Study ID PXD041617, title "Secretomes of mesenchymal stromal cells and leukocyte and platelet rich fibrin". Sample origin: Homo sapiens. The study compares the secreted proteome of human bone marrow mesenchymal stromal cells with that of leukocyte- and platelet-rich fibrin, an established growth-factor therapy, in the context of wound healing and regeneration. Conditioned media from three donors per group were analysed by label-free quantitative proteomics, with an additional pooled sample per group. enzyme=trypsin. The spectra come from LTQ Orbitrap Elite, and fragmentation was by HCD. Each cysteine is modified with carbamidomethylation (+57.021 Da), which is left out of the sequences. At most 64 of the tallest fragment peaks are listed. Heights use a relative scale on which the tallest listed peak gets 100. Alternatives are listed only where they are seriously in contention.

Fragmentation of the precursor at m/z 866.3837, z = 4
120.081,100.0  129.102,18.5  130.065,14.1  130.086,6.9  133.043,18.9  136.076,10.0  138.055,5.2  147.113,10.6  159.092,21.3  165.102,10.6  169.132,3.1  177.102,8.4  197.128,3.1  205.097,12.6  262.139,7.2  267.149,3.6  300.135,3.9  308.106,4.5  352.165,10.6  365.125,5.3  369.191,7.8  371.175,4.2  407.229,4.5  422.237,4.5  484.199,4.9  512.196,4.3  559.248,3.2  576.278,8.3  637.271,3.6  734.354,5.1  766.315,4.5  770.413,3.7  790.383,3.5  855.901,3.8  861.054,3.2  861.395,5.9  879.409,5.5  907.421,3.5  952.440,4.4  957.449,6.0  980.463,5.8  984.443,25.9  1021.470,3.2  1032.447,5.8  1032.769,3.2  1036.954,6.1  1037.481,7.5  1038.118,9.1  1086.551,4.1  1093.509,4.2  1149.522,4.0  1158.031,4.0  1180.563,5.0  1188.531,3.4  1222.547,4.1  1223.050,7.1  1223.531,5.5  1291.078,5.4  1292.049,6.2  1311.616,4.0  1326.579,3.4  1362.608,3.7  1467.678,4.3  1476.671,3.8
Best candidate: FGFCPMAAHEEICTTNEGVMYRIGDQWDK
Reliability: confident
Competing matches: none found
Modifications: only the fixed ones
Elemental formula: C150H220N40O47S4
Monoisotopic mass: 3461.4937 Da
Precursor error: +3.4 ppm
Matched intensity: 69%
Backbone bonds with an ion: 16 of 28
Taxon: Homo sapiens
Residues the ladder does not order: F1-G2, P5-A7, C13-T15, N16-E17, G18-V19, Y21-D25, Q26-W27
Peak identities:
120.081,100.0[F immonium]  129.102,18.5[y1-H2O]  130.065,14.1[?]  130.086,6.9[y1-NH3]  133.043,18.9[C(cam) immonium]  136.076,10.0[Y immonium]  138.055,5.2[?]  147.113,10.6[y1]  159.092,21.3[W immonium]  165.102,10.6[?]  169.132,3.1[?]  177.102,8.4[a2]  197.128,3.1[?]  205.097,12.6[b2]  262.139,7.2[y2]  267.149,3.6[?]  300.135,3.9[internal PMA]  308.106,4.5[internal FC]  352.165,10.6[b3]  365.125,5.3[internal GFC]  369.191,7.8[?]  371.175,4.2[internal PMAA]  407.229,4.5[?]  422.237,4.5[?]  484.199,4.9[a4]  512.196,4.3[b4]  559.248,3.2[y4-NH3]  576.278,8.3[y4]  637.271,3.6[?]  734.354,5.1[y12^2]  766.315,4.5[?]  770.413,3.7[?]  790.383,3.5[?]  855.901,3.8[y14^2]  861.054,3.2[y21^3]  861.395,5.9[y21^3 iso1]  879.409,5.5[?]  907.421,3.5[?]  952.440,4.4[?]  957.449,6.0[?]  980.463,5.8[?]  984.443,25.9[y25^3]  1021.470,3.2[?]  1032.447,5.8[?]  1032.769,3.2[?]  1036.954,6.1[y17^2]  1037.481,7.5[?]  1038.118,9.1[?]  1086.551,4.1[?]  1093.509,4.2[y18^2]  1149.522,4.0[y19-NH3^2]  1158.031,4.0[y19^2]  1180.563,5.0[y9]  1188.531,3.4[?]  1222.547,4.1[y20^2]  1223.050,7.1[y20^2 iso1]  1223.531,5.5[?]  1291.078,5.4[y21^2]  1292.049,6.2[?]  1311.616,4.0[y10]  1326.579,3.4[y22^2]  1362.608,3.7[?]  1467.678,4.3[?]  1476.671,3.8[?]